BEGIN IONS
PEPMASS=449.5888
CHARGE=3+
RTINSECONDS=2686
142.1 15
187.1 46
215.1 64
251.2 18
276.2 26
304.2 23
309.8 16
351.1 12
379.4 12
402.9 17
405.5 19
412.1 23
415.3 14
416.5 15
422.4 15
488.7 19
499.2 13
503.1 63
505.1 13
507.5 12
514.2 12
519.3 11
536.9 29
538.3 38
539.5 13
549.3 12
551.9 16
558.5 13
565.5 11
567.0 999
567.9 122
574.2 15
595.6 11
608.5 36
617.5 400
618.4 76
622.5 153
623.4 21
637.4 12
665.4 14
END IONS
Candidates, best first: {"ITGASLADIMAKR": "near certain"}
Modifications: none; Monoisotopic mass: 1345.7388 Da; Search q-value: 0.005; From protein: Large ribosomal subunit protein eL24 (RPL24, P83731); Species: Homo sapiens; Residues the ladder does not order: S5-R13
Labelled peaks: a2 (187.1), b2 (215.1), y9++ (503.1), y10++ (538.3), y11++ (567.0), y12-H2O++ (608.5), y12++ (617.5)

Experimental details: Derived from Homo sapiens. Sample conditions: material: cancer cells. The peptides come from proteins digested with trypsin. Fragmentation was carried out by CID, with LTQ Orbitrap Velos as the instrument. Fragment masses are of low resolution, good to about 0.5 m/z.